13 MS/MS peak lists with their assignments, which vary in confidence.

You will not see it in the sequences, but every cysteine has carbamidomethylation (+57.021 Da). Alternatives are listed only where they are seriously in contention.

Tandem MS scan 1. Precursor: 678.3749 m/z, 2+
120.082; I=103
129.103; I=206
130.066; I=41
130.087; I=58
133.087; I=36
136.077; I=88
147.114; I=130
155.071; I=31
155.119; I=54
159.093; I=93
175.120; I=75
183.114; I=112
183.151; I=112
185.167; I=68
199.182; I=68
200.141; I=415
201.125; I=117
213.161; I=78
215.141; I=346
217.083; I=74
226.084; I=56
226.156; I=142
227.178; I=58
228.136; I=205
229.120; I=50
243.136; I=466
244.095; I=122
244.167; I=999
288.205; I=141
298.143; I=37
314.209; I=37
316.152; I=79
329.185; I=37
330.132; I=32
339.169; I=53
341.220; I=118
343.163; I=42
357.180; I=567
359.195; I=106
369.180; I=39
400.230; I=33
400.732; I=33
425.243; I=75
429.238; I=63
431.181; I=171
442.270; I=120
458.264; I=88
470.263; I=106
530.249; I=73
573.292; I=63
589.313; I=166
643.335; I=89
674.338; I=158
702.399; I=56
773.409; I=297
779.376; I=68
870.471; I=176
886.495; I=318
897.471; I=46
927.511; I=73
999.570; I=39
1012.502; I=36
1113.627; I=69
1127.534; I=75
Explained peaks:
129.103 → y1-H2O
130.087 → y1-NH3
147.114 → y1
183.114 → internal VT-H2O
185.167 → internal IV-CO
199.182 → internal II-CO
200.141 → internal NI-CO
201.125 → internal VT
213.161 → internal IV
215.141 → a2
217.083 → internal TD
226.084 → internal EN-H2O
226.156 → y2-H2O
227.178 → internal II
228.136 → internal NI
243.136 → b2
244.095 → internal EN
244.167 → y2
298.143 → internal VTD-H2O
314.209 → internal IVT
316.152 → internal VTD
329.185 → a3
330.132 → internal DVD
339.169 → b3-H2O
341.220 → internal NII
357.180 → b3
359.195 → y3
429.238 → internal IVTD
431.181 → internal TDVD
442.270 → a4
458.264 → y4
470.263 → b4
573.292 → y5
674.338 → y6
773.409 → y7
886.495 → y8
1113.627 → y10
Likeliest peptide: LENIIVTDVDPK - near certain, 99%
Modifications: none
Error: +0.6 ppm
Bond coverage: 10 of 11
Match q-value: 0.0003

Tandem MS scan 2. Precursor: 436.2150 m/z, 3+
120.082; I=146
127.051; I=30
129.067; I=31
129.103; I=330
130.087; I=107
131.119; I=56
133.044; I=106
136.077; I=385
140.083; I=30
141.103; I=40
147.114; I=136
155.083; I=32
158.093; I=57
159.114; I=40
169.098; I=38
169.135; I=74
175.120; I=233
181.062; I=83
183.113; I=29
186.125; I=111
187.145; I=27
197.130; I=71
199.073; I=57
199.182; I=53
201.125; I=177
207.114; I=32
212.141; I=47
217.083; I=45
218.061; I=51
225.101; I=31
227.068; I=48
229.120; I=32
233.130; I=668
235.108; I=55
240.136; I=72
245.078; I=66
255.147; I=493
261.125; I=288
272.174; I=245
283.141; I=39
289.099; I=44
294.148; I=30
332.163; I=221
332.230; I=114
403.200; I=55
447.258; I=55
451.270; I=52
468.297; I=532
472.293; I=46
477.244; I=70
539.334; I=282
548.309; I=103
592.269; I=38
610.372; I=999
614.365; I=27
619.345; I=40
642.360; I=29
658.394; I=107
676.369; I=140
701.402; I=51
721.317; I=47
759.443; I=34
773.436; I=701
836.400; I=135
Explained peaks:
129.103 → y1-H2O
130.087 → y1-NH3
133.044 → imm. C(cam)
147.114 → y1
217.083 → a2
227.068 → b2-H2O
245.078 → b2
332.230 → y3
447.258 → y4
548.309 → y5
619.345 → y6
676.369 → y7
836.400 → y8
Likeliest peptide: EDLLCGATDGKK - very likely, 90%
Modifications: only the fixed ones
Error: -0.2 ppm
Bond coverage: 8 of 11
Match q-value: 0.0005

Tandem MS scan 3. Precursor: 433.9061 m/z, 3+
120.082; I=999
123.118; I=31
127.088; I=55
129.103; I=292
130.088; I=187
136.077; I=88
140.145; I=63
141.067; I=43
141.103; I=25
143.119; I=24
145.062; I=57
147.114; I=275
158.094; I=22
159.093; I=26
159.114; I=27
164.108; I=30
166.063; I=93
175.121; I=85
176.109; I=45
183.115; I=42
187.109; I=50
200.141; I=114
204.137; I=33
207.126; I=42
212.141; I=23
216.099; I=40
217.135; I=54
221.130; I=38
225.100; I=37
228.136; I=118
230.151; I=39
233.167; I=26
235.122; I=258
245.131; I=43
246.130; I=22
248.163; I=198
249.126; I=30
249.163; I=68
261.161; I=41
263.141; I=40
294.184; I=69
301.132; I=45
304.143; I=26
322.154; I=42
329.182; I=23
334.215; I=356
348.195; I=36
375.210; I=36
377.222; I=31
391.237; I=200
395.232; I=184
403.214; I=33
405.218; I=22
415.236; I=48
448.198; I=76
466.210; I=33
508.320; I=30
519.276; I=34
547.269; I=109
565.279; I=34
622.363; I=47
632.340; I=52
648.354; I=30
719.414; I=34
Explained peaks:
120.082 → imm. F
129.103 → y1-H2O
130.088 → y1-NH3
145.062 → b2
147.114 → y1
159.114 → internal SV-CO
187.109 → internal SV
200.141 → internal IN-CO
207.126 → internal PH-CO
221.130 → internal FT-CO
225.100 → internal HS
228.136 → internal IN
230.151 → y2-H2O
233.167 → internal IF-CO
235.122 → internal PH
248.163 → y2
249.126 → internal FT
261.161 → internal IF
304.143 → internal SPH-H2O
322.154 → internal SPH
377.222 → y3-H2O
395.232 → y3
448.198 → b5-H2O
466.210 → b5
508.320 → y4
547.269 → b6-H2O
565.279 → b6
622.363 → y5
648.354 → internal PHSVIN
Likeliest peptide: GSPHSVINIFTK - near certain, 99%
Modifications: none
Error: -1.4 ppm
Bond coverage: 8 of 11
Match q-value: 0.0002

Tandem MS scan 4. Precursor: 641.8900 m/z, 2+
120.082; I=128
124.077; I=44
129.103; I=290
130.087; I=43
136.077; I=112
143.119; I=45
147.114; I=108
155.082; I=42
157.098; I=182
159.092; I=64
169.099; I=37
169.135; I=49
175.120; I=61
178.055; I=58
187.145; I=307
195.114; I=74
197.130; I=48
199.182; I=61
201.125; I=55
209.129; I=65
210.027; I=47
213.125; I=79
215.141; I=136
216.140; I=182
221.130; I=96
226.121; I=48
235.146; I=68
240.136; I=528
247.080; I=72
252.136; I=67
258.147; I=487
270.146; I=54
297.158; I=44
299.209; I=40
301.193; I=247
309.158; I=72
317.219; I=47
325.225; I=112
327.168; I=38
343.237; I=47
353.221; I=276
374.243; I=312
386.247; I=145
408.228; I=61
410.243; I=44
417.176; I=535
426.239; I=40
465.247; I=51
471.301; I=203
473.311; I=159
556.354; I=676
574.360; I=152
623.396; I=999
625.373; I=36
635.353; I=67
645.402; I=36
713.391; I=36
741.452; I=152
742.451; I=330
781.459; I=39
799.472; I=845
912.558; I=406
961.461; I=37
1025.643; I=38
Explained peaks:
129.103 → y1-H2O
130.087 → y1-NH3
147.114 → y1
199.182 → a2
325.225 → y3-H2O
343.237 → y3
471.301 → y5
741.452 → b7
Likeliest peptide: LISDALKAGAVPK - toss-up, 50%; or anything else - toss-up, 50%

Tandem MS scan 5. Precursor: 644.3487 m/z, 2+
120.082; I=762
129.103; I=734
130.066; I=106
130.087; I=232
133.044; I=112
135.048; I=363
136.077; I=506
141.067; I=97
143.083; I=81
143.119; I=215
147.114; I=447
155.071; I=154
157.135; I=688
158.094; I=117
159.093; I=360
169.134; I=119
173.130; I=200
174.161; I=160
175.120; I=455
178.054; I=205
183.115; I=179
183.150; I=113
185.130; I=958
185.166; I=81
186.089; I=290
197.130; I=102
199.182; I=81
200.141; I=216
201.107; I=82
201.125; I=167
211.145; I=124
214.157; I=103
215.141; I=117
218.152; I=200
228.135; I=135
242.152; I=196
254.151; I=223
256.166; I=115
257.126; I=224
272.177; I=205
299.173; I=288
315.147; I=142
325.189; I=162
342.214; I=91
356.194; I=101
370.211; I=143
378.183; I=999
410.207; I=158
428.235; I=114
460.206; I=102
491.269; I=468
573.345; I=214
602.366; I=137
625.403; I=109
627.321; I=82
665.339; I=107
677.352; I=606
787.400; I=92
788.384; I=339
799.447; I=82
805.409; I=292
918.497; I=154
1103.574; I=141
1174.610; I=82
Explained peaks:
129.103 → y1-H2O
130.087 → y1-NH3
133.044 → imm. C(cam)
143.083 → internal AA
147.114 → y1
157.135 → a2
158.094 → internal AN-CO
159.093 → imm. W
185.130 → b2
186.089 → internal AN
200.141 → y2-H2O
201.125 → y2-NH3
214.157 → internal LQ-CO
218.152 → y2
228.135 → internal NL
242.152 → internal LQ
256.166 → b3
257.126 → internal AAN
299.173 → internal ANL
315.147 → internal QW
342.214 → a4
356.194 → internal NLQ
370.211 → b4
378.183 → y3
428.235 → internal LQW
460.206 → internal WIC
491.269 → y4
677.352 → y5
788.384 → y6-NH3
805.409 → y6
918.497 → y7
1103.574 → y9
1174.610 → y10
Likeliest peptide: IAANLQWICAK - near certain, 99%
Modifications: only the fixed ones
Error: +1.8 ppm
Bond coverage: 10 of 10
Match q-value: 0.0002

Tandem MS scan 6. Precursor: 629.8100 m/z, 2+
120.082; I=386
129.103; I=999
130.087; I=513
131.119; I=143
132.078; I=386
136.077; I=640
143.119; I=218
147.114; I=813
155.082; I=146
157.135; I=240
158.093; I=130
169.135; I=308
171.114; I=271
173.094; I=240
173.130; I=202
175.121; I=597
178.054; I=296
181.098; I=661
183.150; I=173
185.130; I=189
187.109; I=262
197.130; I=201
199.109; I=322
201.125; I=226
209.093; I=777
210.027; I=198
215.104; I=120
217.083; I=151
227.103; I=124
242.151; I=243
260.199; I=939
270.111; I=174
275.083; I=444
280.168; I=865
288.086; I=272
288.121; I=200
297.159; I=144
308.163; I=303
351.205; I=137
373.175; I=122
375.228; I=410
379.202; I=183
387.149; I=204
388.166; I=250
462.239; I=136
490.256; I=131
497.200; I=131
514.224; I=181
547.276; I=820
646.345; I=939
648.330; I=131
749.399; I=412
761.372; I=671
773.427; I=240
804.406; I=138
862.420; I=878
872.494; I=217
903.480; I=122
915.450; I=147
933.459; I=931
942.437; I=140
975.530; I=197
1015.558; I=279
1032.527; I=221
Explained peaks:
129.103 → y1-H2O
130.087 → y1-NH3
143.119 → internal VA-CO
147.114 → y1
155.082 → internal AT-H2O
169.135 → internal PV-CO
171.114 → internal VA
173.094 → internal AT
187.109 → internal DV-CO
197.130 → internal PV
199.109 → a2
209.093 → b2-H2O
215.104 → internal DV
217.083 → internal TD
227.103 → b2
260.199 → y2
270.111 → internal ATD-H2O
288.086 → internal GDD
288.121 → internal ATD
308.163 → b3-H2O
373.175 → internal TDVG
375.228 → y3
379.202 → b4-H2O
490.256 → y4
547.276 → y5
646.345 → y6
761.372 → y7
862.420 → y8
915.450 → y9-H2O
933.459 → y9
1032.527 → y10
Likeliest peptide: EPVATDVGDDLK - near certain, 99%
Modifications: none
Error: -2.7 ppm
Bond coverage: 10 of 11
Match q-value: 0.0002

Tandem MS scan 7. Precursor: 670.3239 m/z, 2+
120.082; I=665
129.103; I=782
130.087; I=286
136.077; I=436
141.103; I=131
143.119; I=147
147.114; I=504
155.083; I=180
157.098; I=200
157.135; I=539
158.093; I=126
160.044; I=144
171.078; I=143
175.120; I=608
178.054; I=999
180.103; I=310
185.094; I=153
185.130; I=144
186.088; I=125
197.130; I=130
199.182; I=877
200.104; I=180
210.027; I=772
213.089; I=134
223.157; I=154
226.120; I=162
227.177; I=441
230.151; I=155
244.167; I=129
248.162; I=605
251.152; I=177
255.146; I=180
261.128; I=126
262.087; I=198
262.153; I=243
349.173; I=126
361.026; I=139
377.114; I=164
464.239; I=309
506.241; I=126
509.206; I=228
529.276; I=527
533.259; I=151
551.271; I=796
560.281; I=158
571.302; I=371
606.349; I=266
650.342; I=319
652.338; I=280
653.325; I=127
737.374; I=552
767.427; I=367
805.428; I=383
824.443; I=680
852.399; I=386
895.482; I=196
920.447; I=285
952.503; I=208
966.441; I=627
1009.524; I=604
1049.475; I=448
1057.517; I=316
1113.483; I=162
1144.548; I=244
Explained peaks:
129.103 → y1-H2O
130.087 → y1-NH3
147.114 → y1
199.182 → a2
227.177 → b2
230.151 → y2-H2O
248.162 → y2
377.114 → internal M[Oxidation]ND
464.239 → y4
533.259 → y5-H2O
551.271 → y5
650.342 → y6
737.374 → y7
852.399 → y8
966.441 → y9
1113.483 → y10
Likeliest peptide: LLM[Oxidation]NDSVSSETK - near certain, 99%
Modifications: oxidation on M3
Error: -0.3 ppm
Bond coverage: 9 of 11
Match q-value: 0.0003

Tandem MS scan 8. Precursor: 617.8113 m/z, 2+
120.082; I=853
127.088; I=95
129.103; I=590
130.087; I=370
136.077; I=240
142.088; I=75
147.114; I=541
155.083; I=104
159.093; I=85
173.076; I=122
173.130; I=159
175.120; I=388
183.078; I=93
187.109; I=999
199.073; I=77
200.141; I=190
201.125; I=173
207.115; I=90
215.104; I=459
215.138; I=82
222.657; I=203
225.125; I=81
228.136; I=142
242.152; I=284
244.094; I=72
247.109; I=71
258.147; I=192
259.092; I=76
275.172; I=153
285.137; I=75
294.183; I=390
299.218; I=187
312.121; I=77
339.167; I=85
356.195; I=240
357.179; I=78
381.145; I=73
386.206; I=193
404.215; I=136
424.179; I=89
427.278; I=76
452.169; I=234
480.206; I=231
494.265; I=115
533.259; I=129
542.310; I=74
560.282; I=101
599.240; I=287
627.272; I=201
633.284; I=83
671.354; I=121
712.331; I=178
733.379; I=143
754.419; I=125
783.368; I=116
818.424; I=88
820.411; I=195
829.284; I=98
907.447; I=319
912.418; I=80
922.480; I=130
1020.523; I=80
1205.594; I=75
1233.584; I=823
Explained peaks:
129.103 → y1-H2O
130.087 → y1-NH3
147.114 → y1
187.109 → a2
215.104 → b2
258.147 → y2-NH3
275.172 → y2
386.206 → y3-H2O
404.215 → y3
533.259 → y4
733.379 → y6
820.411 → y7
907.447 → y8
1020.523 → y9
Likeliest peptide: DVLSSSLEEQK - near certain, 99%
Modifications: none
Error: -0.7 ppm
Bond coverage: 8 of 10
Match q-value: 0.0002

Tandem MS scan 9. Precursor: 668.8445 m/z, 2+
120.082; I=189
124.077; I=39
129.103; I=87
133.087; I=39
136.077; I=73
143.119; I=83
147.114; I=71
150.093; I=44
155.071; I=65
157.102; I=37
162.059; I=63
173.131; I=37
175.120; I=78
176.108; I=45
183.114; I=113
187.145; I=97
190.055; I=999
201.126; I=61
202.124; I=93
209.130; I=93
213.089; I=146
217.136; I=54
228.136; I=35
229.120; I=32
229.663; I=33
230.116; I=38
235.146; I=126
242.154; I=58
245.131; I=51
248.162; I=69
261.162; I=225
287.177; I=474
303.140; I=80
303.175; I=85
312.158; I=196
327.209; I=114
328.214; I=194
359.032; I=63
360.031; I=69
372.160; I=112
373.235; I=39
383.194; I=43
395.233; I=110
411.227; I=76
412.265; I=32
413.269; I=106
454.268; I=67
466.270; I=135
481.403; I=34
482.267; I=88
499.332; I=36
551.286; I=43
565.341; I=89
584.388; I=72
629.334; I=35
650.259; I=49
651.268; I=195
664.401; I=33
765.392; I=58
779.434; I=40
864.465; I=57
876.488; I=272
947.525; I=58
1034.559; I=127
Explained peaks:
120.082 → imm. F
129.103 → y1-H2O
147.114 → y1
162.059 → a1
190.055 → b1
248.162 → y2
303.140 → b2
312.158 → internal PDV
372.160 → b3-H2O
383.194 → internal APDV
395.233 → y3
411.227 → internal PDVV
466.270 → y4
482.267 → internal PDVVA
565.341 → y5
629.334 → internal PDVVAF
664.401 → y6
779.434 → y7
876.488 → y8
947.525 → y9
1034.559 → y10
Likeliest peptide: [Acetyl]-M[Oxidation]ISAPDVVAFTK - near certain, 99%
Modifications: acetylation on the N-terminus and oxidation on M1
Error: +0.0 ppm
Bond coverage: 11 of 11
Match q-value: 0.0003

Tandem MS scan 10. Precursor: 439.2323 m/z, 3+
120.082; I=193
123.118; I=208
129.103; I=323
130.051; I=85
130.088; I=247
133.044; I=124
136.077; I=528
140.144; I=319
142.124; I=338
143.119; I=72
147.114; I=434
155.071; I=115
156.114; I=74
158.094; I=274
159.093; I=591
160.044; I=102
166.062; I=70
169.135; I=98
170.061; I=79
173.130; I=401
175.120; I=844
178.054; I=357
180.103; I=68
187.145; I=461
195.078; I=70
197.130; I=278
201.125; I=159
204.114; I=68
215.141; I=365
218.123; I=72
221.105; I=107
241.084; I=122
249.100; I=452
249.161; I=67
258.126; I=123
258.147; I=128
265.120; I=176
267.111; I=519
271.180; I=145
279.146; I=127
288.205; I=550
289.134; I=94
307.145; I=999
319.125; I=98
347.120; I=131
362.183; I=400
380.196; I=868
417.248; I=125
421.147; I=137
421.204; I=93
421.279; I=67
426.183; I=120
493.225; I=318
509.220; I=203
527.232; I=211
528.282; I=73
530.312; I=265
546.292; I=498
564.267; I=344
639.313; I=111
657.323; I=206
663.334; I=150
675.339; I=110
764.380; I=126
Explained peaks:
158.094 → y1-NH3
175.120 → y1
271.180 → y2-NH3
288.205 → y2
417.248 → y3
528.282 → b5
546.292 → y4
657.323 → y5-H2O
675.339 → y5
Likeliest peptide: EAQAKIEEEIR - likely, 80%; or anything else - long shot, 20%

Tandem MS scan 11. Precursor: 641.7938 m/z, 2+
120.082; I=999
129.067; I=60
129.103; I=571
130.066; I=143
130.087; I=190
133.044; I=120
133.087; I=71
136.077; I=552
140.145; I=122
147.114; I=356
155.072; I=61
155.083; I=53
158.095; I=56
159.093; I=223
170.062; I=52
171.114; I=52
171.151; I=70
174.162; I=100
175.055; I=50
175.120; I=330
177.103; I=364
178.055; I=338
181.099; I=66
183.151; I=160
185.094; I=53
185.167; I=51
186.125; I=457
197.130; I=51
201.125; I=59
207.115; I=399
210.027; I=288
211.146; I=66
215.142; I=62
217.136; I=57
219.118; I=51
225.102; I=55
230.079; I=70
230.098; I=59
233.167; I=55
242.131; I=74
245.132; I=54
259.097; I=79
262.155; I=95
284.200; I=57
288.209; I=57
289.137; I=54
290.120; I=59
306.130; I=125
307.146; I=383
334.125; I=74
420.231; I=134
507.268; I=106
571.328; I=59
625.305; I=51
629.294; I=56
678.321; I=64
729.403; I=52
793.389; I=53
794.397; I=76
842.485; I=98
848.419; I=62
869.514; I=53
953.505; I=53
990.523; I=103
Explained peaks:
129.103 → y1-H2O
130.087 → y1-NH3
133.044 → imm. C(cam)
147.114 → y1
159.093 → imm. W
289.137 → y2-H2O
290.120 → y2-NH3
306.130 → a2
307.146 → y2
334.125 → b2
420.231 → y3
507.268 → y4
Likeliest peptide: M[Oxidation]WEEAISLCK - near certain, 98%
Modifications: oxidation on M1
Error: -0.2 ppm
Bond coverage: 5 of 9
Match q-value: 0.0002

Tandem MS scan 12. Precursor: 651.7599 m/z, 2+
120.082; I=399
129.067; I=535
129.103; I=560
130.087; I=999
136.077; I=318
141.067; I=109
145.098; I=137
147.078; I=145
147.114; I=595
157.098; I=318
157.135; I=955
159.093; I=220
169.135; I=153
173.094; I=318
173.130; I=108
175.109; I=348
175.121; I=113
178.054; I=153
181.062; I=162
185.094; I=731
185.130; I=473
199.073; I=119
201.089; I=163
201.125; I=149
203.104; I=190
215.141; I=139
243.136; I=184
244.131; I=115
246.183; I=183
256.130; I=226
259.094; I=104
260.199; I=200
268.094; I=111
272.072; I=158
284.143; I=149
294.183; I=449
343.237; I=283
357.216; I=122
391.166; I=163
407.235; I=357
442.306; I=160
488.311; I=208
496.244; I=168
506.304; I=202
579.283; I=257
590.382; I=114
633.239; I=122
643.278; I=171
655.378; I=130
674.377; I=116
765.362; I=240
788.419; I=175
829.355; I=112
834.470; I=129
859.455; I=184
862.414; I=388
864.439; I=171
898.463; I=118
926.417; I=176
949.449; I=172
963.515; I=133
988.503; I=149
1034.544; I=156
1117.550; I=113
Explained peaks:
120.082 → imm. F
129.103 → y1-H2O
130.087 → y1-NH3
147.114 → y1
159.093 → imm. W
272.072 → b2-H2O
294.183 → y2
496.244 → y4
579.283 → y5-CH4SO
633.239 → internal PWM[Oxidation]SD
643.278 → y5
765.362 → y6-CH4SO
829.355 → y6
862.414 → y7-CH4SO
926.417 → y7
949.449 → y8-CH4SO
Likeliest peptide: ECSPWM[Oxidation]SDFK - near certain, 99%
Modifications: oxidation on M6
Error: -0.3 ppm
Bond coverage: 6 of 9
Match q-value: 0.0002

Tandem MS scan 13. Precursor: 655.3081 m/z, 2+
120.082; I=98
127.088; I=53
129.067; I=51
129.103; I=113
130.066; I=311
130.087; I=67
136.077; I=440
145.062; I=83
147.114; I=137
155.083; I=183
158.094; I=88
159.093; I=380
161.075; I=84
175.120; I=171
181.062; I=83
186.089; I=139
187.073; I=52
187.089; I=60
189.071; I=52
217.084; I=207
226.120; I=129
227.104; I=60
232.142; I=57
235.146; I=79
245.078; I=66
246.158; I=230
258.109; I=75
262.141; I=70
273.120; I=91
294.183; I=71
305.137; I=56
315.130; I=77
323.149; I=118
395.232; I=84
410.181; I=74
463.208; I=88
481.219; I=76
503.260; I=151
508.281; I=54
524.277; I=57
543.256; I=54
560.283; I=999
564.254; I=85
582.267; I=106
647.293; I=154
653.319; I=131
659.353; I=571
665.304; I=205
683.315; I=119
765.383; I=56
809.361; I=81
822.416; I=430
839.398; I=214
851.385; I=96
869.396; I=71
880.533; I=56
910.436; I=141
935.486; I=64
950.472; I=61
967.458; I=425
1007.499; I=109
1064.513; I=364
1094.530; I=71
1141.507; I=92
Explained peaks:
120.082 → imm. F
129.103 → y1-H2O
130.087 → y1-NH3
147.114 → y1
161.075 → a2
189.071 → b2
262.141 → y2
508.281 → y4
765.383 → y6
935.486 → y8
Likeliest peptide: GMGEAVQEFVDK - very likely, 90%
Modifications: none
Error: -0.3 ppm
Bond coverage: 6 of 11
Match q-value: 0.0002

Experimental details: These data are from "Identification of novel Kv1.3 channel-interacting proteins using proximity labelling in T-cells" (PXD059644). The biological material was derived from Homo sapiens. Digestion protease: trypsin. Measured on Q Exactive. The software merged each recognised isotope cluster into one peak at charge 1.